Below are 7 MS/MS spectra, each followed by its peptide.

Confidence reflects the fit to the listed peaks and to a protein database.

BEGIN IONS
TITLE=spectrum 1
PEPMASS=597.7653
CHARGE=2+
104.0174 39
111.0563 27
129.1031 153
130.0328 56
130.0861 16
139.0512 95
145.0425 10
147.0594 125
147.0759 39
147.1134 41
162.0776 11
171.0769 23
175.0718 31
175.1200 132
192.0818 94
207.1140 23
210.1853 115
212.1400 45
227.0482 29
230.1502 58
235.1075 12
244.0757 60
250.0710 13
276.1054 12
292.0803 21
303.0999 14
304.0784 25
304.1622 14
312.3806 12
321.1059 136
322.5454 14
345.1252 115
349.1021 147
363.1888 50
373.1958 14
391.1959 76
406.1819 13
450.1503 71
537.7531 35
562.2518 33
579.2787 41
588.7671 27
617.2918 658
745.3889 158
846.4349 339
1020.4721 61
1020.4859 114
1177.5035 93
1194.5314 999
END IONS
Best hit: C[+71.0371]C[+71.0371]TKPESER
ID confidence: probable, 90%
Annotation: 147.0594 is a1, 175.1200 is y1, 212.1400 is internal TK-H2O, 230.1502 is internal TK, 304.1622 is y2, 321.1059 is a2, 349.1021 is b2, 373.1958 is y6^2, 391.1959 is y3, 450.1503 is b3, 588.7671 is prec-H2O^2, 617.2918 is y5, 745.3889 is y6, 846.4349 is y7, 1020.4859 is y8, 1194.5314 is prec

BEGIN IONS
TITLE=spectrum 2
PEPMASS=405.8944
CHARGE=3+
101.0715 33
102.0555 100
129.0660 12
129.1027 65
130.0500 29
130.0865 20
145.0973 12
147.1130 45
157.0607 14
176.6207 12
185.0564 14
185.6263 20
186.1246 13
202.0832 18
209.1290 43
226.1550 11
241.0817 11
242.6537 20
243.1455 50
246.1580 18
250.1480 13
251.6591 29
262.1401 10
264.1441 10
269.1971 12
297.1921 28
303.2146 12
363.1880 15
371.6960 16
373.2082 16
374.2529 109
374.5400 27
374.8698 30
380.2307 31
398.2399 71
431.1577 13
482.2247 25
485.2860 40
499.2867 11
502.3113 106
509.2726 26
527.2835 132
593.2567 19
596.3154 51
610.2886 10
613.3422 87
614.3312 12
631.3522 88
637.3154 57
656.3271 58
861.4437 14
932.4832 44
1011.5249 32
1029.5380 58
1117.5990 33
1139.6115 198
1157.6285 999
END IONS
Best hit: VVAQDLESARK
ID confidence: probable, 90%
Intensity explained: 16%
Annotation: 101.0715 is immonium Q, 102.0555 is immonium E, 129.1027 is y1-H2O, 130.0865 is y1-NH3, 147.1130 is y1, 303.2146 is y2, 374.2529 is y3, 380.2307 is b4-H2O, 398.2399 is b4, 509.2726 is y9^2

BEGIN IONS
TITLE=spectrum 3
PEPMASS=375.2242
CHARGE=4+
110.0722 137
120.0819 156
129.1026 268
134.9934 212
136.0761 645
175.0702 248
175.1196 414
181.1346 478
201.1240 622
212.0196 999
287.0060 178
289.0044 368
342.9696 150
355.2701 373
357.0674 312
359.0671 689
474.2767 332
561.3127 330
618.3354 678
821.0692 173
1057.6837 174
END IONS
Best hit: KLLPLSDLGSGGGKR
ID confidence: probable, 90%
Intensity explained: 27%
Annotation: 175.1196 is y1, 355.2701 is b3, 474.2767 is y5, 561.3127 is y6, 618.3354 is y7

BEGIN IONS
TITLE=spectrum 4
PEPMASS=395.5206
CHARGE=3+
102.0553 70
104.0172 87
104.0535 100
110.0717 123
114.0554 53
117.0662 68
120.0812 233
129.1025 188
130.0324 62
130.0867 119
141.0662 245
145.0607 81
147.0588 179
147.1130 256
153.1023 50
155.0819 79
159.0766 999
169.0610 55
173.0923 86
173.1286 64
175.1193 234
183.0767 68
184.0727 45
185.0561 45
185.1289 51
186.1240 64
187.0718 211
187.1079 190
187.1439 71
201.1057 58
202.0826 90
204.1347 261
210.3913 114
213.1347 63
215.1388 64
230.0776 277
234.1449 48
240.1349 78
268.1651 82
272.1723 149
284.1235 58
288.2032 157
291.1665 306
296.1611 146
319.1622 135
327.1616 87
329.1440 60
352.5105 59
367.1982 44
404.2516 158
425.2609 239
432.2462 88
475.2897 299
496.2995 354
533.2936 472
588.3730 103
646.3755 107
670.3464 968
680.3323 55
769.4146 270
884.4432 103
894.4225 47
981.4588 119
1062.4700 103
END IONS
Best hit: DANDVC[+71.0371]AHIR
ID confidence: probable, 90%
Annotation: 110.0717 is immonium H, 159.0766 is a2, 169.0610 is b2-H2O, 175.1193 is y1, 187.0718 is b2, 213.1347 is y3^2, 288.2032 is y2, 327.1616 is y5-NH3^2, 329.1440 is internal NDV, 425.2609 is y3, 496.2995 is y4, 670.3464 is y5, 769.4146 is y6, 884.4432 is y7, 981.4588 is y8-NH3

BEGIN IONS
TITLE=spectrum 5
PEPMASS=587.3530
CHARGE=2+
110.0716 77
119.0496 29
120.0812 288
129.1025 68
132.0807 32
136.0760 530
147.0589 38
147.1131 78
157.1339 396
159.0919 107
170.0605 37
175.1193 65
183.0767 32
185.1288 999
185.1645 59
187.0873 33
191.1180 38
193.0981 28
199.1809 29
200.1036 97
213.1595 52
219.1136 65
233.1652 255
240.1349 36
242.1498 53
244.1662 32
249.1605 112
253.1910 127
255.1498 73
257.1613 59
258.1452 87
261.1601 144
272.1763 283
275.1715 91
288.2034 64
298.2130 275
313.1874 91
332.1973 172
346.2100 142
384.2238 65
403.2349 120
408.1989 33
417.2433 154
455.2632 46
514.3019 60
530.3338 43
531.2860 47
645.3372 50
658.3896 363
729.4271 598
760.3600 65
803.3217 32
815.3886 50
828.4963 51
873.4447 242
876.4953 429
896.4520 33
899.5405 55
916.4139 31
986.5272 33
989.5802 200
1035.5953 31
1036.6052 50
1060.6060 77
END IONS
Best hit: IALFAAGLAAQK
ID confidence: confident, 99%
Intensity explained: 67%
Annotation: 120.0812 is immonium F, 129.1025 is y1-H2O, 147.1131 is y1, 157.1339 is a2, 185.1288 is b2, 191.1180 is internal FA-CO, 200.1036 is internal AQ, 219.1136 is internal FA, 233.1652 is internal LF-CO, 242.1498 is internal AGL, 257.1613 is y2-H2O, 258.1452 is y2-NH3, 261.1601 is internal LF, 275.1715 is y2, 298.2130 is b3, 313.1874 is internal AAGL, 332.1973 is internal ALF, 346.2100 is y3, 384.2238 is internal LAAQ, 403.2349 is internal ALFA, 417.2433 is y4, 530.3338 is y5, 658.3896 is y7, 729.4271 is y8, 828.4963 is b9, 876.4953 is y9, 899.5405 is b10, 989.5802 is y10

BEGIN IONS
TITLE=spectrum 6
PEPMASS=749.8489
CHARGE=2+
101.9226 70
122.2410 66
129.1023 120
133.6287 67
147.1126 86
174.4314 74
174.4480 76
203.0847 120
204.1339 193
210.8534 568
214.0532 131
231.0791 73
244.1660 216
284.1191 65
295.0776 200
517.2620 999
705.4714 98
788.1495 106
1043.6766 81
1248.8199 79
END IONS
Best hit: M(ox)M(ox)GEGFAIIPSEGK
ID confidence: probable, 90%
Intensity explained: 48%
Annotation: 129.1023 is y1-H2O, 147.1126 is y1, 204.1339 is y2, 231.0791 is b2-CH4SO, 295.0776 is b2, 517.2620 is y5

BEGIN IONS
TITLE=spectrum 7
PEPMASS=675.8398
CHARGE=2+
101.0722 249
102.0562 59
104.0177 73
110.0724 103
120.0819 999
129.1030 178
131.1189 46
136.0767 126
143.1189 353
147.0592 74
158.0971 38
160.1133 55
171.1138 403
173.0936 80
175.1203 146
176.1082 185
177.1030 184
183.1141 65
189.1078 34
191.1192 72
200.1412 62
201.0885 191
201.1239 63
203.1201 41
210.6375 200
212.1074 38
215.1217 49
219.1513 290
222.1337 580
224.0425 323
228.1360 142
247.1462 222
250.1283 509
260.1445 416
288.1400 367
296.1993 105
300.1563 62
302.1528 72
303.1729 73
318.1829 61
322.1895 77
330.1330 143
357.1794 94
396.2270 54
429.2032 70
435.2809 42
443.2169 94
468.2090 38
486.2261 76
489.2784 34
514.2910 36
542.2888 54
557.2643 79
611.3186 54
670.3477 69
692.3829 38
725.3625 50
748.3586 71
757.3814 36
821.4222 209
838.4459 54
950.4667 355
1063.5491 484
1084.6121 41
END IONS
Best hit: LC[+71.0371]LEEQEIFR
ID confidence: probable, 90%
Annotation: 101.0722 is immonium Q, 102.0562 is immonium E, 120.0819 is immonium F, 175.1203 is y1, 260.1445 is a2, 288.1400 is b2, 322.1895 is y2, 692.3829 is y5, 821.4222 is y6, 950.4667 is y7, 1063.5491 is y8

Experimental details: The sample under study is from Bacillus subtilis subsp. subtilis str. 168. Protein digestion was performed with trypsin. Analysis was carried out on Q Exactive.